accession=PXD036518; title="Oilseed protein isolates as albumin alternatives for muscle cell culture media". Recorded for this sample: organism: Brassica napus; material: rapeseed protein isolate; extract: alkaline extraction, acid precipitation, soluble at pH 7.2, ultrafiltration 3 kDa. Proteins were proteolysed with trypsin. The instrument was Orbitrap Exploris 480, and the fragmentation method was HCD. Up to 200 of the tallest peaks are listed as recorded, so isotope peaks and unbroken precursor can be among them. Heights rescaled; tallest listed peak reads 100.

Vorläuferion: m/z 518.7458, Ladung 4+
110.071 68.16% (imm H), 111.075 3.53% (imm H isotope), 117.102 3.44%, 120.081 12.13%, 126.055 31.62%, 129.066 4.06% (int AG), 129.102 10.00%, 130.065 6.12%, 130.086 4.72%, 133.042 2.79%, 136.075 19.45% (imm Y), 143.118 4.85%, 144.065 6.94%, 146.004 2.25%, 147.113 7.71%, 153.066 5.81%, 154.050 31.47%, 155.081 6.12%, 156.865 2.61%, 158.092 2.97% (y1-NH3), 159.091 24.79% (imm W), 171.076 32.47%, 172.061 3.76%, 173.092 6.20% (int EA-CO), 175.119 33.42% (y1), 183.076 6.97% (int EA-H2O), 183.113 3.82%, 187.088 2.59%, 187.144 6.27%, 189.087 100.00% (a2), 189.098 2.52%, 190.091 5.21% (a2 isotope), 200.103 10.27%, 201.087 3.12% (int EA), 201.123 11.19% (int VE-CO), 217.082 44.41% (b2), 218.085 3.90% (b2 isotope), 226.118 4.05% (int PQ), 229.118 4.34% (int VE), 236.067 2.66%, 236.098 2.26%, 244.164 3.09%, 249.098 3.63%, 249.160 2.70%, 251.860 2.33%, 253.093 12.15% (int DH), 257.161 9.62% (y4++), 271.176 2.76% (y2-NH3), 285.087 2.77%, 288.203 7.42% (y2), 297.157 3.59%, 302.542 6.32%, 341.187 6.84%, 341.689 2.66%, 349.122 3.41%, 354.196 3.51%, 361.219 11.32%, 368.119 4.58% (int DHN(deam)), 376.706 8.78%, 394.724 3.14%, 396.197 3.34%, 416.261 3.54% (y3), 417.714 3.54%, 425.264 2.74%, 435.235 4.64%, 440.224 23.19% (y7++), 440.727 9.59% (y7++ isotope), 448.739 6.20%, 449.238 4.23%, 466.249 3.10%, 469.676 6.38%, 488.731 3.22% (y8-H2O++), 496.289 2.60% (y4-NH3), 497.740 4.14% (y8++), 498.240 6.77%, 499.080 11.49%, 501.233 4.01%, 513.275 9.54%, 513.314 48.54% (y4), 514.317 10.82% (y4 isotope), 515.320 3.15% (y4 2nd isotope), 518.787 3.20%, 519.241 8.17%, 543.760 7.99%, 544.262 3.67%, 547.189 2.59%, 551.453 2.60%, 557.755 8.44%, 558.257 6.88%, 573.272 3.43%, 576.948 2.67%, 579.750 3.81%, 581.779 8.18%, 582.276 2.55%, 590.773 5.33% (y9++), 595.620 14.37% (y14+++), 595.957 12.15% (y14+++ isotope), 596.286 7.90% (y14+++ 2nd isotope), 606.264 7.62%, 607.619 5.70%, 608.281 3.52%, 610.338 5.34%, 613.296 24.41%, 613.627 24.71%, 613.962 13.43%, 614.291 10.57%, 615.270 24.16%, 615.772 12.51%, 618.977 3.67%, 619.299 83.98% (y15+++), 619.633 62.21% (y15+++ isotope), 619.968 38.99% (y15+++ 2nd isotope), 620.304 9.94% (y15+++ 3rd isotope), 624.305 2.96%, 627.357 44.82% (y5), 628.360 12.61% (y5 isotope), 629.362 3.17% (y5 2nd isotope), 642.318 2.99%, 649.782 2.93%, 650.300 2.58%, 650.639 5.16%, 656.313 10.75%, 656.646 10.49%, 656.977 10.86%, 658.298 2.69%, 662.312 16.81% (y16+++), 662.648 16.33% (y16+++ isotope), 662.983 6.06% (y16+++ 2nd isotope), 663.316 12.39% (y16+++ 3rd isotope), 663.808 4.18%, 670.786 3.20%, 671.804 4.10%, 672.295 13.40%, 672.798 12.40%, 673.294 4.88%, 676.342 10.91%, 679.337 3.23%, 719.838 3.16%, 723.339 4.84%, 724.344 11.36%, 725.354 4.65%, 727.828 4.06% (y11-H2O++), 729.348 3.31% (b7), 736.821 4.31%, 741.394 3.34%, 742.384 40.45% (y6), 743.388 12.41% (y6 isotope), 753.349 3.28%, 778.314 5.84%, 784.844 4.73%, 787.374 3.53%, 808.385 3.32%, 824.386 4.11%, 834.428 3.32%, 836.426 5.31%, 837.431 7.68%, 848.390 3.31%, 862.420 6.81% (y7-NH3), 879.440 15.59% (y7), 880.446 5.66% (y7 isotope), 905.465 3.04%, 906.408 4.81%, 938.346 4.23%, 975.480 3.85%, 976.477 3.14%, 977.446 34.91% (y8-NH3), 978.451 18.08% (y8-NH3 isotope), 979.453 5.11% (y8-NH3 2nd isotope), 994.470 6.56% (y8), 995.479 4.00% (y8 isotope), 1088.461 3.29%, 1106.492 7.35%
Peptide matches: {"SEAGRVEYWDHN(deam)NPQIR": "95%"}
Mass error: +1.6 ppm; Backbone bonds with an ion: 13 of 16; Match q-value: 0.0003; Measured neutral mass: 2070.954 Da